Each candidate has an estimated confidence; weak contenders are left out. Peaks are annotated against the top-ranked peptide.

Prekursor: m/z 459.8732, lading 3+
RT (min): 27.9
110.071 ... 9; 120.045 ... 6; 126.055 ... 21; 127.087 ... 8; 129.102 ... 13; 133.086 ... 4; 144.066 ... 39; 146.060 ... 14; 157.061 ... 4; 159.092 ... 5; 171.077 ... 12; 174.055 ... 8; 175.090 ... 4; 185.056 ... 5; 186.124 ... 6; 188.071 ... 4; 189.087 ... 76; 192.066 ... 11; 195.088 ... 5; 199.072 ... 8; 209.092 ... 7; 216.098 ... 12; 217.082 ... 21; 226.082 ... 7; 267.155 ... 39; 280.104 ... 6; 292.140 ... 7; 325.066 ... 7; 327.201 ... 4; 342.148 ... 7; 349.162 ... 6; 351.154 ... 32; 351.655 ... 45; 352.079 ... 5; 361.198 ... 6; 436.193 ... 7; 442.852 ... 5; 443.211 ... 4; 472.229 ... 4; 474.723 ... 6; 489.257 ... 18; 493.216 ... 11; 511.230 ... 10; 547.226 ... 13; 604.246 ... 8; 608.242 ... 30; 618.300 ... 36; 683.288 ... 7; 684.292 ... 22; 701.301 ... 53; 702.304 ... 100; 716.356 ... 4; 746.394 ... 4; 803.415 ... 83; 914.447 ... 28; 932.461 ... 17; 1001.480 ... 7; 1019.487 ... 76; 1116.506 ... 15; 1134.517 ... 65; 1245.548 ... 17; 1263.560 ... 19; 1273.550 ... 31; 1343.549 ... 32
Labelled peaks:
361.20: y_2
489.26: y_3
618.30: y_4
746.39: y_5
803.42: y_6
932.46: y_7
1019.49: y_8
1134.52: y_9
1263.56: y_10
472.23: y_3-NH3
914.45: y_7-H2O
1001.48: y_8-H2O
1116.51: y_9-H2O
1245.55: y_10-H2O
226.08: b_2-H2O
216.10: a_2
159.09: Imm-W
Rank 1: NEDSEGKEQRW
Reliability: very strong
Modifications: none
Elemental formula: C56H84N18O23
Precursor mass error: +1.5 ppm
Intensity explained: 35%
Bonds covered: 9 of 10
Source protein: StAR-related lipid transfer protein 7, mitochondrial (STARD7, Q9NQZ5)
Taxon: Homo sapiens
Measured neutral mass: 1376.598 Da
Residues whose order the peaks leave open: R10-W11

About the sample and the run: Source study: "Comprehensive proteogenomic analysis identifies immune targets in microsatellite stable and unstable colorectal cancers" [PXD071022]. The sample comes from Homo sapiens. Experimental condition: material: primary tumor tissue (large intestine); clinical group: colorectal adenocarcinoma; extract: HLA class I peptides (W6/32 immunoprecipitation). Keep in mind that nobody digested this sample with a protease before measuring it. Which instrument? Orbitrap Ascend.